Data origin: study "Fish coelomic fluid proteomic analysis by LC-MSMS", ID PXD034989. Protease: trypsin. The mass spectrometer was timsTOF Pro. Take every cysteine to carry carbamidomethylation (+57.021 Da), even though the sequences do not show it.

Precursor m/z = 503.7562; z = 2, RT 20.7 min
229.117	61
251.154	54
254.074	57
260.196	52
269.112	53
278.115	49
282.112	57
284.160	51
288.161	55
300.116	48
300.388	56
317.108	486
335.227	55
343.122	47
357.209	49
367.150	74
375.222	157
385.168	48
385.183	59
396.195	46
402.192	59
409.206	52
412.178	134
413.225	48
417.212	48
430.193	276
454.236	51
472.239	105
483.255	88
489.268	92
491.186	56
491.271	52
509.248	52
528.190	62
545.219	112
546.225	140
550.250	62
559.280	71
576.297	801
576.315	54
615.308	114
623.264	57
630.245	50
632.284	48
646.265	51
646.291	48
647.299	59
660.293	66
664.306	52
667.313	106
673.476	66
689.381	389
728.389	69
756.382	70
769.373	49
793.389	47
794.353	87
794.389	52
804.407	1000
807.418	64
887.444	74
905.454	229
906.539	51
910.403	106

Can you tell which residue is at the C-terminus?
K (lysine).

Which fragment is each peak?
ion	m/z
int. DI	229.117
y(2)	260.196
b(3)-H2O	300.116
int. SND	317.108
y(3)-H2O	357.209
y(3)	375.222
int. DISN	430.193
y(4)-NH3	472.239
y(4)	489.268
y(5)	576.297
b(6)	632.284
y(6)	689.381
y(7)	804.407
y(8)-H2O	887.444
y(8)	905.454

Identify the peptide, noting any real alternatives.
TTDISNDLK
Reliability: high, 99%